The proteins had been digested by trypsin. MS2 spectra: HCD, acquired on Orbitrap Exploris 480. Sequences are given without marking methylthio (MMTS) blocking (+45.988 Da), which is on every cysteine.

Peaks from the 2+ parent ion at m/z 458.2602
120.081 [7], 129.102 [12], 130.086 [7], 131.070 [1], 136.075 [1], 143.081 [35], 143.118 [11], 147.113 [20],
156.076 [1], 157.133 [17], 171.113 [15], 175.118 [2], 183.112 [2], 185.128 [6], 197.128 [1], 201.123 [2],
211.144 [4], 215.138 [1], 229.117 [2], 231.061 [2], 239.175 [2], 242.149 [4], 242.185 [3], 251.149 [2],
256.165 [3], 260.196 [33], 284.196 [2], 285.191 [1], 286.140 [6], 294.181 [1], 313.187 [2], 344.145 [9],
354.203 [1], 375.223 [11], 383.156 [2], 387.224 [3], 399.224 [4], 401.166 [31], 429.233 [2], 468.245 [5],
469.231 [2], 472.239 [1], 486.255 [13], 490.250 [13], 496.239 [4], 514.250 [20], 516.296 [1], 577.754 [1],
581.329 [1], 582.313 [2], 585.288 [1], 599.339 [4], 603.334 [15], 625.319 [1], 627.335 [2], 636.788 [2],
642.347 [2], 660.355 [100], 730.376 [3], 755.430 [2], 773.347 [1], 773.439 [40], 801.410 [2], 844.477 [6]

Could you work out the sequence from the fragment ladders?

The precursor ion at m/z 458.2602 carries charge 2+, so its neutral mass is 914.506 Da.

Stepping through the y ions from the C-terminus, beginning from water plus a proton (19.018):
y1 147.113: +128.095 = K
y2 260.196: +113.083 = L/I
y3 375.223: +115.027 = D
y4 490.250: +115.027 = D
y5 603.334: +113.084 = L/I
y6 660.355: +57.021 = G
y7 773.439: +113.084 = L/I
y8 844.477: +71.038 = A
Subtract the last y ion from the whole peptide (MH+): 71.04 = A

Stepping through the b ions from the N-terminus, beginning from a proton (1.007):
b2 143.081: +142.074 = possibly A + A
b3 256.165: +113.084 = L/I
b4 313.187: +57.022 = G

The matched peptide is AALGLDDIK, calculated mass 914.507 Da. The masses do not tell L from I, so that choice is not read from the ladders.

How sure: very strong
Peak labels: 129.10 -> y1-H2O+ | 130.09 -> y1-NH3+ | 143.08 -> b2+ | 143.12 -> int. LG-CO | 147.11 -> y1+ | 157.13 -> int. AL-CO | 171.11 -> int. LG | 185.13 -> int. AL | 201.12 -> int. LD-CO | 229.12 -> int. LD | 231.06 -> int. DD | 242.15 -> int. ALG | 242.19 -> y2-H2O+ | 256.17 -> b3+ | 260.20 -> y2+ | 284.20 -> int. LGL | 285.19 -> a4+ | 286.14 -> int. GLD | 313.19 -> b4+ | 344.15 -> int. LDD | 375.22 -> y3+ | 387.22 -> y7++ | 399.22 -> int. LGLD | 401.17 -> int. GLDD | 472.24 -> y4-H2O+ | 490.25 -> y4+ | 603.33 -> y5+ | 642.35 -> y6-H2O+ | 660.36 -> y6+ | 755.43 -> y7-H2O+ | 773.44 -> y7+ | 844.48 -> y8+